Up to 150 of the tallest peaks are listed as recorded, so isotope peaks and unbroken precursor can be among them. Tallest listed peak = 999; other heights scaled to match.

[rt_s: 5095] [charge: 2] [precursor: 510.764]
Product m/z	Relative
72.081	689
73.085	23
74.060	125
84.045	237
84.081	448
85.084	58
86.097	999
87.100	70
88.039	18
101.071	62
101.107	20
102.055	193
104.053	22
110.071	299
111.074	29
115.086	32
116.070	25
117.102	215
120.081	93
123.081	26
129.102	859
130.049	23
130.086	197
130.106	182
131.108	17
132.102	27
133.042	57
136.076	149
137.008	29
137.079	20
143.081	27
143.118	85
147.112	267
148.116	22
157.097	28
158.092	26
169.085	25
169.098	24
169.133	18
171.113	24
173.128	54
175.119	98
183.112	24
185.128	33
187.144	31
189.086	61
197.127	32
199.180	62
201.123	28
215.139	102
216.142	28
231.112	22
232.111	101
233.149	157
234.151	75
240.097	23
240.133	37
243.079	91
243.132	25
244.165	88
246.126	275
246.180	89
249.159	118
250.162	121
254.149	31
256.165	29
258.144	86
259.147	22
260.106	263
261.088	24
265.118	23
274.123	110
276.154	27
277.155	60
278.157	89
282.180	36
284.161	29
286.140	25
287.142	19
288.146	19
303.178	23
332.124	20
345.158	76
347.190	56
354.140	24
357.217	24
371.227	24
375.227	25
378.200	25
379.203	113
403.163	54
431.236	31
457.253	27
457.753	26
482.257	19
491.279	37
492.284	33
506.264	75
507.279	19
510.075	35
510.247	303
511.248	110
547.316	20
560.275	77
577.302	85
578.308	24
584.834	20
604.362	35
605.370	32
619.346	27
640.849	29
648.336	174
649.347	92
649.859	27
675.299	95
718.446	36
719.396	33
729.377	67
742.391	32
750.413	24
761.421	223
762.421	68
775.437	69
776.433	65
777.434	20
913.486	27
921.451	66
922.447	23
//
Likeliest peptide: VC(+57.02)LAAMEVK
Chance of being right: 0.99
Not ruled out: none
Monoisotopic mass: 1019.5144 Da; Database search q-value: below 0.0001; Neutral mass: 1019.513 Da; Stretches of unproven order: none
Peaks accounted for:
* 72.081 = immonium V
* 73.085 = immonium V iso1
* 84.045 = immonium E-H2O
* 84.081 = immonium K-NH3
* 85.084 = immonium K-NH3 iso1
* 86.097 = immonium L/I
* 87.100 = immonium L/I iso1
* 101.107 = immonium K
* 102.055 = immonium E
* 104.053 = immonium M
* 129.102 = y1-H2O+
* 130.086 = y1-NH3+
* 130.106 = y1-H2O+ iso1
* 131.108 = y1-H2O+ iso2
* 133.042 = immonium C(cam)
* 147.112 = y1+
* 148.116 = y1+ iso1
* 232.111 = a2+
* 246.180 = y2+
* 256.165 = internal-LAA
* 260.106 = b2+
* 274.123 = internal-AAM
* 332.124 = internal-AME
* 345.158 = internal-C(+57.02)LA
* 357.217 = y3-H2O+
* 375.227 = y3+
* 403.163 = internal-AAME
* 506.264 = y4+
* 560.275 = y5-NH3+
* 577.302 = y5+
* 578.308 = y5+ iso1
* 648.336 = y6+
* 761.421 = y7+
* 762.421 = y7+ iso1
* 921.451 = y8+
* 922.447 = y8+ iso1

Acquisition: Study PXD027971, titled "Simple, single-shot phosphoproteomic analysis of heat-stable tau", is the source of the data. The study covers Macaca mulatta and Rattus norvegicus. Sample conditions: material: dorsolateral prefrontal cortex; time: 19.5 years of age; age group: aged, low tau phosphorylation; extract: heat-stable fraction, total lysate (unenriched). For digestion, trypsin was used. Mass spectrometer: Q Exactive.